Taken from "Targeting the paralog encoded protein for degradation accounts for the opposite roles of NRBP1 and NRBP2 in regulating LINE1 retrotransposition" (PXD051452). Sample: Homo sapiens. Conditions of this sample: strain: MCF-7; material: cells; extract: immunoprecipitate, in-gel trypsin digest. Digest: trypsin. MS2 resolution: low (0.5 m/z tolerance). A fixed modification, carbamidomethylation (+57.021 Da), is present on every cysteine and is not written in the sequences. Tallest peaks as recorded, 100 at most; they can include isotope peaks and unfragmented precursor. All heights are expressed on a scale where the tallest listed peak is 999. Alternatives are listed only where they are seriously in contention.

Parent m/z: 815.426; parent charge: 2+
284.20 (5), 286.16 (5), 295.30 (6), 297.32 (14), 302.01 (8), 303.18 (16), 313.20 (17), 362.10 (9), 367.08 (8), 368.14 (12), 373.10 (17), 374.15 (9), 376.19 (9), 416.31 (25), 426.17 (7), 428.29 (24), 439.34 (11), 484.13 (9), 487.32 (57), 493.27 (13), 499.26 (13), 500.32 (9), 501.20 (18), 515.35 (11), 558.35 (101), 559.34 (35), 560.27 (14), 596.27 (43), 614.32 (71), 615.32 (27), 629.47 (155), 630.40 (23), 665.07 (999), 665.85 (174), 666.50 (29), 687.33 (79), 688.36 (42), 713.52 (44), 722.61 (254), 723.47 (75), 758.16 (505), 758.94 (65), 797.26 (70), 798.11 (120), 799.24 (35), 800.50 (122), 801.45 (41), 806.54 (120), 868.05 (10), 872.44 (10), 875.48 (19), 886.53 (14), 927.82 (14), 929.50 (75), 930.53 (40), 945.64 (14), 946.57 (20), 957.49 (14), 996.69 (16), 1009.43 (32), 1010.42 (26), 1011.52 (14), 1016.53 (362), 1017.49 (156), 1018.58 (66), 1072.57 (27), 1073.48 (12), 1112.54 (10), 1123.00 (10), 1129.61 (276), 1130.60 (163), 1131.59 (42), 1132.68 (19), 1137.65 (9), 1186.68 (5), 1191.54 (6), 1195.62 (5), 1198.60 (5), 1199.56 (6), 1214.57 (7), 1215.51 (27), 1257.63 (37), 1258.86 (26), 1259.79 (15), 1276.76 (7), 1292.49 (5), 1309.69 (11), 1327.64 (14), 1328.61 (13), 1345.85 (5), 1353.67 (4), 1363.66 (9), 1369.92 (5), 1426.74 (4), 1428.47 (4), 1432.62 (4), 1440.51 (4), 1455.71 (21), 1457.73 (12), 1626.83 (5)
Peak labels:
416.31: y3
487.32: y4
558.35: y5
687.33: y6
800.50: y7
929.50: y8
1016.53: y9
1129.61: y10
1257.63: y11
629.47: y11^2
665.07: y12^2
722.61: y13^2
758.16: y14^2
614.32: b6
1072.57: b10
1455.71: b14
713.52: y13-18^2
596.27: b6-18
806.54: precursor-18^2
559.34: y5 iso1
615.32: b6 iso1
688.36: y6 iso1
801.45: y7 iso1
930.53: y8 iso1
1017.49: y9 iso1
1073.48: b10 iso1
1130.60: y10 iso1
Peptide call: DAN[+0.9840]AKLSELEAALQR
How sure: firm, 99%
Elemental formula: C68H116N20O26 | Monoisotopic mass: 1628.8370 Da | Backbone bonds with an ion: 13 of 14 | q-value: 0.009